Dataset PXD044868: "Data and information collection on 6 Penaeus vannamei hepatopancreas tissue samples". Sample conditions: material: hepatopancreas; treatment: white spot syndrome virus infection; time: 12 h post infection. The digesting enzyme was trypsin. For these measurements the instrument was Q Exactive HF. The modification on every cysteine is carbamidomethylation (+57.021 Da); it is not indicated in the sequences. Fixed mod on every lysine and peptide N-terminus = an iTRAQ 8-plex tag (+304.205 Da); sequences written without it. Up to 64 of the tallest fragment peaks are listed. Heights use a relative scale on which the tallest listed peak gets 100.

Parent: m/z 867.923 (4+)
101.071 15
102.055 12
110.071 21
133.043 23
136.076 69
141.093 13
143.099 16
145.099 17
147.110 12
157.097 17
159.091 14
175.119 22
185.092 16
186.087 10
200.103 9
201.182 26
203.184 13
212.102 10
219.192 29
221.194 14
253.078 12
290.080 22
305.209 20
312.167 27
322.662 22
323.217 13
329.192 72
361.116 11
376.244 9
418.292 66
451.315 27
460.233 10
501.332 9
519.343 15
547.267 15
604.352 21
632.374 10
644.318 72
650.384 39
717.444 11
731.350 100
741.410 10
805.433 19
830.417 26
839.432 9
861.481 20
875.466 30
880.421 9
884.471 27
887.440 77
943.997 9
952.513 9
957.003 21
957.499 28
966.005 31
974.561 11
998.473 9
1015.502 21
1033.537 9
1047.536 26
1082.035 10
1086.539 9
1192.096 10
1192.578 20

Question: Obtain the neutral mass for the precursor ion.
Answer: The value is 3467.663 Da, the product of (m/z − 1.00728) and 4.

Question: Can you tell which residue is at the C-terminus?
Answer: R (arginine).

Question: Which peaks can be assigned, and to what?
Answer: 175.119 y1, 329.192 y3, 460.233 y4, 547.267 y5, 644.318 y6, 322.662 y6 2+, 731.350 y7, 830.417 y8, 887.440 y9, 1015.502 y10, 1086.539 y11, 418.292 b1, 519.343 b2, 650.384 b3, 861.481 b5, 974.561 b6, 741.410 b10 2+, 805.433 b11 2+, 884.471 b13 2+, 966.005 b14 2+, 1047.536 b15 2+, 312.167 y3-NH3, 998.473 y10-NH3, 501.332 b2-H2O, 632.374 b3-H2O, 875.466 b13-H2O 2+, 957.003 b14-H2O 2+, 957.499 b14-NH3 2+, 157.097 int. GV, 185.092 int. SP, 186.087 int. QG, 200.103 int. AQ, 212.102 int. PN, 290.080 int. CE, 361.116 int. CEA, 101.071 imm(Q), 102.055 imm(E), 110.071 imm(H), 133.043 imm(C(cam)), 136.076 imm(Y)

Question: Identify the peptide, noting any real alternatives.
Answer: LTMPNIQIEHQGTYYCEAQGVSPSMPGR
Confidence: 99%

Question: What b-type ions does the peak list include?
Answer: b1, b2, b3, b5, b6, b10, b11, b13, b14 and b15.

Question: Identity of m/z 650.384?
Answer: That's b3 at m/z 650.384, in other words the first 3 residues (LTM), charge 1+.

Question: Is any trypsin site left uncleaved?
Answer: No, none.